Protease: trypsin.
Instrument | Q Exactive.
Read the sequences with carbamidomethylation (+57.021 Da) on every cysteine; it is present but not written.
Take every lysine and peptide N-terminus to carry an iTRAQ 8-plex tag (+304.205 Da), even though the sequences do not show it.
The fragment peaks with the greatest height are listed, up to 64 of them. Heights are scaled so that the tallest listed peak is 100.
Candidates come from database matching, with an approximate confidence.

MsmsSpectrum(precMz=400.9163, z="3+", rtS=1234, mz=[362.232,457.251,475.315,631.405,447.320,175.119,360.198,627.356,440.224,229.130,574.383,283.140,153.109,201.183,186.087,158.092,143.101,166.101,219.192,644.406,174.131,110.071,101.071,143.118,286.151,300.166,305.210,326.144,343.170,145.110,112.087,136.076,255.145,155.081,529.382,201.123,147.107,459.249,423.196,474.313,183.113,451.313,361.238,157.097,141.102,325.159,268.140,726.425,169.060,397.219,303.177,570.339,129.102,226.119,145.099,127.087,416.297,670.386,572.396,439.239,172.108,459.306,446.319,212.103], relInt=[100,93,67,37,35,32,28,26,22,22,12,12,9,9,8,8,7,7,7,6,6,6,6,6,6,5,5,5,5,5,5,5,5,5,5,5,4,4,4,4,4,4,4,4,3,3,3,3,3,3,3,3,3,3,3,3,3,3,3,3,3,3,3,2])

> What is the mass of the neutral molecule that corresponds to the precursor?
Evaluating 3 × (m/z − 1.00728) gives 1199.727 Da.

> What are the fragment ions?
y1 175.12; y2 303.18; y3 360.20; y4 457.25; y4^2 229.13; y5 570.34; y6 627.36; y7 726.43; b1 362.23; b2 475.32; b3 574.38; b4 631.41; y1-17 158.09; y2-17 286.15; y3-17 343.17; y4-18 439.24; y4-17 440.22; a2 447.32; int(PG-28) 127.09; int(VG-28) 129.10; int(PG) 155.08; int(VG) 157.10; int(GQ) 186.09; int(PGQ) 283.14; imm(Q) 101.07; imm(R-17) 112.09; tag ion 305.21

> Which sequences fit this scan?
GIVGLPGQR [95%]

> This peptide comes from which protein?
Collagen type I alpha 1 (COLlA1, E2GK07), residues 944 to 952.

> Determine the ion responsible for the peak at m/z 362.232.
What appears at m/z 362.232 is b1, namely the first residue (G), charge 1+.

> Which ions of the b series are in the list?
b1, b2, b3 and b4.

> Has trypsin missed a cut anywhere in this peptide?
Missed cleavages: none.